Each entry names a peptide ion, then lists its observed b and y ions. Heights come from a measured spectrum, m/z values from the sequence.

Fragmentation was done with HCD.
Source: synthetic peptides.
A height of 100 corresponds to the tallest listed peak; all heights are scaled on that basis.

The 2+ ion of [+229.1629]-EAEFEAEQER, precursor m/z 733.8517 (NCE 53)
175.119  98.0 = y1
304.162  10.0 = y2
359.213  90.0 = b1
430.250  51.0 = b2
432.220  13.0 = y3
559.292  100.0 = b3
561.263  1.0 = y4
632.300  6.0 = y5
706.361  25.0 = b4
835.404  16.0 = b5
906.441  2.0 = b6
908.411  2.0 = y7
1108.491  1.0 = y9

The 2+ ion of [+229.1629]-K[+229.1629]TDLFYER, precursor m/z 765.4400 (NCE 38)
175.119  96.0 = y1
304.162  9.0 = y2
458.797  21.0 = b4^2
467.225  8.0 = y3
532.331  35.0 = b5^2
587.428  17.0 = b1
613.863  17.0 = b6^2
614.293  6.0 = y4
678.384  15.0 = b7^2
688.476  4.0 = b2
727.377  100.0 = y5
803.503  67.0 = b3
842.404  7.0 = y6
916.587  11.0 = b4
943.452  8.0 = y7
1063.655  12.0 = b5
1226.719  5.0 = b6
1355.761  20.0 = b7

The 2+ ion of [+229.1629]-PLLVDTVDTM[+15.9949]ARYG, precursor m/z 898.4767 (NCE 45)
239.103  18.0 = y2
327.223  5.0 = b1
395.204  21.0 = y3
440.307  100.0 = b2
466.241  21.0 = y4
553.391  70.0 = b3
652.460  27.0 = b4
767.486  49.0 = b5
868.534  17.0 = b6
967.603  6.0 = b7
1082.630  13.0 = b8

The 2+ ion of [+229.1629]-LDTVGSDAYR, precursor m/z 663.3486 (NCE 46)
175.119  100.0 = y1
338.182  11.0 = y2
343.254  52.0 = b1
384.188  3.0 = y7^2
409.219  83.0 = y3
458.281  74.0 = b2
524.246  4.0 = y4
559.329  55.0 = b3
611.278  3.0 = y5
658.397  17.0 = b4
668.300  8.0 = y6
715.419  17.0 = b5
767.368  6.0 = y7
802.451  6.0 = b6
868.416  25.0 = y8
917.478  35.0 = b7
983.443  5.0 = y9
988.515  2.0 = b8

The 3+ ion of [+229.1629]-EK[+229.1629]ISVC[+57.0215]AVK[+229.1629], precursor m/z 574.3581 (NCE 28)
353.710  9.0 = y4^2
358.739  20.0 = b2^2
359.213  9.0 = b1
376.276  54.0 = y1
415.281  55.0 = b3^2
458.797  61.0 = b4^2
475.344  29.0 = y2
508.331  100.0 = b5^2
546.381  38.0 = y3
588.347  74.0 = b6^2
623.865  54.0 = b7^2
673.399  42.0 = b8^2
681.931  20.0 = y8^2
706.412  61.0 = y4
805.480  17.0 = y5
892.512  19.0 = y6
1005.596  7.0 = y7

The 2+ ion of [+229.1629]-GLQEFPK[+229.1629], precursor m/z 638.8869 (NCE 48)
287.192  100.0 = b1
376.276  35.0 = y1
400.276  55.0 = b2
473.328  68.0 = y2
528.334  53.0 = b3
620.397  7.0 = y3
657.377  44.0 = b4
749.440  2.0 = y4
804.445  5.0 = b5

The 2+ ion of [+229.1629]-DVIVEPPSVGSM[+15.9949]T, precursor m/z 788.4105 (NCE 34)
267.101  12.0 = y2
345.197  10.0 = b1
354.133  3.0 = y3
411.154  4.0 = y4
444.266  20.0 = b2
510.223  3.0 = y5
557.350  34.0 = b3
656.418  41.0 = b4
694.308  3.0 = y7
785.461  100.0 = b5
791.360  17.0 = y8
882.513  6.0 = b6
1066.598  6.0 = b8
1165.667  2.0 = b9
1222.688  2.0 = b10

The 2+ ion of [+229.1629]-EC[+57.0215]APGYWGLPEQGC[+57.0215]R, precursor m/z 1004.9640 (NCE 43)
175.119  32.0 = y1
335.150  4.0 = y2
359.213  100.0 = b1
392.171  12.0 = y3
430.208  2.0 = y7^2
519.243  100.0 = b2
520.230  35.0 = y4
590.281  39.0 = b3
649.272  2.0 = y5
687.333  5.0 = b4
744.355  20.0 = b5
746.325  21.0 = y6
859.409  3.0 = y7
907.418  12.0 = b6
916.431  9.0 = y8
1093.497  2.0 = b7
1102.510  4.0 = y9
1150.519  5.0 = b8
1265.573  1.0 = y10
1322.595  2.0 = y11
1419.647  5.0 = y12

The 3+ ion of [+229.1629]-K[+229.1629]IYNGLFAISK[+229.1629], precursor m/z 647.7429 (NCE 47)
294.218  43.0 = b1^2
350.760  29.0 = b2^2
376.276  47.0 = y1
432.291  35.0 = b3^2
463.308  92.0 = y2
489.313  76.0 = b4^2
517.824  100.0 = b5^2
574.366  32.0 = b6^2
576.392  32.0 = y3
587.428  35.0 = b1
647.429  30.0 = y4
647.900  12.0 = b7^2
683.418  2.0 = b8^2
700.512  9.0 = b2
794.497  13.0 = y5
863.576  5.0 = b3
907.581  1.0 = y6
964.603  5.0 = y7
977.618  7.0 = b4
1034.640  11.0 = b5
1147.724  4.0 = b6
1294.792  2.0 = b7

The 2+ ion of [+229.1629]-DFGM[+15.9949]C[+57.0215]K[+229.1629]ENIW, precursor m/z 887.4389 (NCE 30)
205.097  5.6 = y1
318.181  4.2 = y2
345.197  100.0 = b1
492.266  25.3 = b2
549.287  12.7 = b3
607.309  11.3 = b6^2
613.299  1.4 = y7^2
671.830  29.6 = b7^2
715.344  4.2 = y9^2
728.852  98.6 = b8^2
785.394  97.2 = b9^2
918.525  8.5 = y5
1078.555  7.0 = y6
1225.591  1.4 = y7
1282.612  2.8 = y8
1429.681  5.6 = y9

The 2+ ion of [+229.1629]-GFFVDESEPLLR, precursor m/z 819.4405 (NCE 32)
175.119  60.0 = y1
287.192  23.0 = b1
288.203  7.0 = y2
401.287  1.0 = y3
434.260  29.0 = b2
498.340  100.0 = y4
581.328  27.0 = b3
627.382  4.0 = y5
680.397  21.0 = b4
714.414  24.0 = y6
795.424  70.0 = b5
843.457  55.0 = y7
924.466  18.0 = b6
958.484  14.0 = y8
1011.498  10.0 = b7
1057.552  10.0 = y9
1140.541  44.0 = b8
1204.621  11.0 = y10
1237.594  2.0 = b9
1350.678  8.0 = b10
1351.689  11.0 = y11
1463.762  7.0 = b11

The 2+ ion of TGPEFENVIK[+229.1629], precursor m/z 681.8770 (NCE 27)
256.129  4.0 = b3
376.276  80.0 = y1
385.172  14.0 = b4
489.360  100.0 = y2
532.240  10.0 = b5
588.428  21.0 = y3
602.842  65.0 = y8^2
631.353  9.0 = y9^2
661.283  11.0 = b6
702.471  45.0 = y4
775.326  4.0 = b7
831.514  39.0 = y5
874.394  14.0 = b8
978.582  23.0 = y6
1204.677  5.0 = y8